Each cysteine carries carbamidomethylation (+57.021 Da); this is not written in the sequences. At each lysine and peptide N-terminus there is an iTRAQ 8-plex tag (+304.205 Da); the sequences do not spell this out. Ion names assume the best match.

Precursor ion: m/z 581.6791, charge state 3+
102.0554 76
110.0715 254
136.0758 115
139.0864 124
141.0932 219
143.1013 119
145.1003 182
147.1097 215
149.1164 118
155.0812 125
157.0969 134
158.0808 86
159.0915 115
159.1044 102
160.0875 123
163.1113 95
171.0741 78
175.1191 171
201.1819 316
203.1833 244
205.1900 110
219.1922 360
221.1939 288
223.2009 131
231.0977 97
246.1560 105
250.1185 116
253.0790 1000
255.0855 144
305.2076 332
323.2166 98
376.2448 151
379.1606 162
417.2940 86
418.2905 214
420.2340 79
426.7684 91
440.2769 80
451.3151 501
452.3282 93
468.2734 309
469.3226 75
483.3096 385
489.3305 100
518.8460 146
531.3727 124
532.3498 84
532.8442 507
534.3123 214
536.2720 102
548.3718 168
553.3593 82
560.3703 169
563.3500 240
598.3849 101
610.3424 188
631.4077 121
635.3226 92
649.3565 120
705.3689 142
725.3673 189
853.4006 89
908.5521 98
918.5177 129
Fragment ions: y1 +K (451.3151), y2 +F (598.3849), b1 +A (376.2448), b2 +I (489.3305), b3 +A (560.3703), b4 +A (631.4077), b7 +ATD (918.5177)
Putative peptide: AIAAATDINFK, probable, 90%
Mods: only the fixed ones; Molecular formula: C65[13C]14H131N19[15N]2O22; Calculated monoisotopic mass: 1742.0188 Da; From protein: 60S acidic ribosomal protein P0 (C7M84_022653, A0A3R7T0I1); Location: 250-260; Species: Penaeus vannamei; Neutral mass: 1742.015 Da; Cleavage: one end was not made by the enzyme

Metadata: Biological source: Penaeus vannamei. Recorded for this sample: material: hepatopancreas; treatment: white spot syndrome virus infection; time: 12 h post infection. For digestion, trypsin was used. Instrument for these spectra: Q Exactive HF.